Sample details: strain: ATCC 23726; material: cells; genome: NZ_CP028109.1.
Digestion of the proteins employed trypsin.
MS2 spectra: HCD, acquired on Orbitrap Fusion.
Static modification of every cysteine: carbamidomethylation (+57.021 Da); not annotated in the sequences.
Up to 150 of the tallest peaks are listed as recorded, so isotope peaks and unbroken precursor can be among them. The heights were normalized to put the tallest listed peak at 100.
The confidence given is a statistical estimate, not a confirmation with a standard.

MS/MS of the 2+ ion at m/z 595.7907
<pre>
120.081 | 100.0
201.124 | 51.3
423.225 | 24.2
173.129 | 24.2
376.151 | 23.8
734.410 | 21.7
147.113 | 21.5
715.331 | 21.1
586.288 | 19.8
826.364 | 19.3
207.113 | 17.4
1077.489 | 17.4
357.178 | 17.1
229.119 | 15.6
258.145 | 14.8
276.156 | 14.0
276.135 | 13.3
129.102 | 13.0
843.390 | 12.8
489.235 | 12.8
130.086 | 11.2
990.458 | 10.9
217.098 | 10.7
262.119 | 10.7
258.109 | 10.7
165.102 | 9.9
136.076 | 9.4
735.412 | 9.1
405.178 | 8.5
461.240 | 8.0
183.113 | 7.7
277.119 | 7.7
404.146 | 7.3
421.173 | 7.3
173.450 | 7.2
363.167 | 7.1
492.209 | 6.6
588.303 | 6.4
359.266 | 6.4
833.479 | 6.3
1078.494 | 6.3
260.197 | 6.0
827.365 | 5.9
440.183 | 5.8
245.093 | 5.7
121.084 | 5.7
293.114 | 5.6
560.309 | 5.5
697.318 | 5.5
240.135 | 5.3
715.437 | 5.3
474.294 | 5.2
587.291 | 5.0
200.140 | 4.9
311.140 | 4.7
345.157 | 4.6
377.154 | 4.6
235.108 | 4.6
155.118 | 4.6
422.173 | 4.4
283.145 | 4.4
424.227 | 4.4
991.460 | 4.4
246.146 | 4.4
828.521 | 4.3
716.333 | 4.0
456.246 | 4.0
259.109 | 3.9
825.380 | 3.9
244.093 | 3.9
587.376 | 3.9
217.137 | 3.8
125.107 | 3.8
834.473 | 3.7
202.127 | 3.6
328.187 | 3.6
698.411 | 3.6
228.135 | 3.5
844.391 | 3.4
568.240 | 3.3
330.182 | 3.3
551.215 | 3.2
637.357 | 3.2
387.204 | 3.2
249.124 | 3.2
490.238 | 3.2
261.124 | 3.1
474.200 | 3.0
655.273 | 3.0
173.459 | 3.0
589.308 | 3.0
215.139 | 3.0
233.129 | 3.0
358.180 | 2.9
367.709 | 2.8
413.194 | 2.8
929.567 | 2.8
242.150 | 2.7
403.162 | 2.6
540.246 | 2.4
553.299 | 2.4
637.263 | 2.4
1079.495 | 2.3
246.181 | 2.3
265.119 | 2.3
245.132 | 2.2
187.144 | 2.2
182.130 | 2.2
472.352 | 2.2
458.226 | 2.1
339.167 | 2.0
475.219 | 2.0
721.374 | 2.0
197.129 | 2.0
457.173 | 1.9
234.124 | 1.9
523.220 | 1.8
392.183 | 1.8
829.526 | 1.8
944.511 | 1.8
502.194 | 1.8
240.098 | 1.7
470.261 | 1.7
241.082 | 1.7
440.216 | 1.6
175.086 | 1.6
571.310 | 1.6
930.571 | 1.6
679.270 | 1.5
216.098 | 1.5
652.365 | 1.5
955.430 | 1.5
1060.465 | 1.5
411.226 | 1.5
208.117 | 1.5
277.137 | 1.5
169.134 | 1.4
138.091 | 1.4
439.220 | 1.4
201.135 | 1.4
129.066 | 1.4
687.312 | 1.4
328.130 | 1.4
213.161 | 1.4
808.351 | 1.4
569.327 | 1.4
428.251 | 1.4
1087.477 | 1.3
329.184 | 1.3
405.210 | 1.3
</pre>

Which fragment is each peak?
120.081: F immonium, 201.124: b2, 423.225: y3, 173.129: a2, 147.113: y1, 715.331: y5, 586.288: y4, 826.364: y6-NH3, 207.113: int. SF-CO, 1077.489: y8, 258.145: y2-H2O, 276.156: y2, 276.135: int. FQ, 129.102: y1-H2O, 843.390: y6, 130.086: y1-NH3, 990.458: y7, 217.098: int. SF-H2O, 258.109: int. QE, 136.076: Y immonium, 405.178: int. FQE, 183.113: b2-H2O, 277.119: int. FE, 421.173: int. QEY, 492.209: int. SFQE, 1078.494: y8 isotope, 827.365: y6-NH3 isotope, 440.183: int. EYF, 121.084: F immonium isotope, 293.114: int. EY, 697.318: y5-H2O, 587.291: y4 isotope, 311.140: int. YF, 235.108: int. SF, 422.173: int. EYF-H2O, 283.145: int. YF-CO, 424.227: y3 isotope, 991.460: y7 isotope, 716.333: y5 isotope, 259.109: int. FE-H2O, 825.380: y6-H2O, 202.127: b2 isotope, 844.391: y6 isotope, 568.240: int. FQEY, 330.182: b3-H2O, 249.124: int. FE-CO, 413.194: y6-H2O 2+, 403.162: int. QEY-H2O, 1079.495: y8 2nd isotope, 265.119: int. EY-CO, 240.098: int. QE-H2O, 1060.465: y8-NH3, 208.117: int. SF-CO isotope, 277.137: int. FQ isotope, 405.210: y3-H2O

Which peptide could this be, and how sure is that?
LSFQEYFEK (99%)
Probable co-eluting peptide: FNTLQDLVIK/2 at m/z 595.84, with 260.197: y2, 262.119: b2, 359.266: y3, 363.167: b3, 472.352: y4, 587.376: y5, 715.437: y6, 828.521: y7, 929.567: y8